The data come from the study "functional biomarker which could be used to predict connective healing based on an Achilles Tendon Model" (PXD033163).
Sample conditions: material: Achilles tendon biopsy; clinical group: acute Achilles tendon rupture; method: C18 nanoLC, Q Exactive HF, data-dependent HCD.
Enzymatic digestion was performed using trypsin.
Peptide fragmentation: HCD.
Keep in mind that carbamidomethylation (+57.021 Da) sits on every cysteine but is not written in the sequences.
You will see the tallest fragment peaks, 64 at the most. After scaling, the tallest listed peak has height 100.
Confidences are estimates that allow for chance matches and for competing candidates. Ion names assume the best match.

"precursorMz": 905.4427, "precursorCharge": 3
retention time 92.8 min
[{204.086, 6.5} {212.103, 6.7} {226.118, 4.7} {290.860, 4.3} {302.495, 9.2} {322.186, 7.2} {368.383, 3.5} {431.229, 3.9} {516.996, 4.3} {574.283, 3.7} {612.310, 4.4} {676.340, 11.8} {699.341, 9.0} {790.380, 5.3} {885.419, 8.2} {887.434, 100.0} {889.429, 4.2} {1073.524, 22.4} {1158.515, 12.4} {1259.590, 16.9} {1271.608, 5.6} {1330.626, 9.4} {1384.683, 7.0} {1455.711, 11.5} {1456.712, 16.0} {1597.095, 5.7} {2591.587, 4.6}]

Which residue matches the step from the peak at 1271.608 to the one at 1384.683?
Peak-to-peak difference 113.075; matches leucine or isoleucine (L/I), residue mass 113.084.

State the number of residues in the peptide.
23 residues in total.

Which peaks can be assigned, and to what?
| m/z | ion |
|---|---|
| 322.186 | y(2) +FR |
| 226.118 | y(3)^2 +E |
| 676.340 | y(5) +PQ |
| 790.380 | y(6) +N |
| 887.434 | y(7) +P |
| 1259.590 | y(9) +WW |
| 1330.626 | y(10) +A |
| 612.310 | b(6) |
| 699.341 | b(7) +S |
| 885.419 | b(8) +W |
| 1158.515 | b(11) +TGD |
| 1271.608 | b(12) +L |
| 1384.683 | b(13) +L |
| 1455.711 | b(14) +A |
| 212.103 | int. PN |
| 1456.712 | b(14) isotope |

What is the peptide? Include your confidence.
{"REGTPASWTGDLLAWWPNPQEFR": "99%"}

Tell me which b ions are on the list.
b6, b7, b8, b11, b12, b13 and b14.

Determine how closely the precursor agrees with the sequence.
Error in ppm: +0.9 (calculated m/z 905.4419).

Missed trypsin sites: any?
Missed sites: 1, after R1.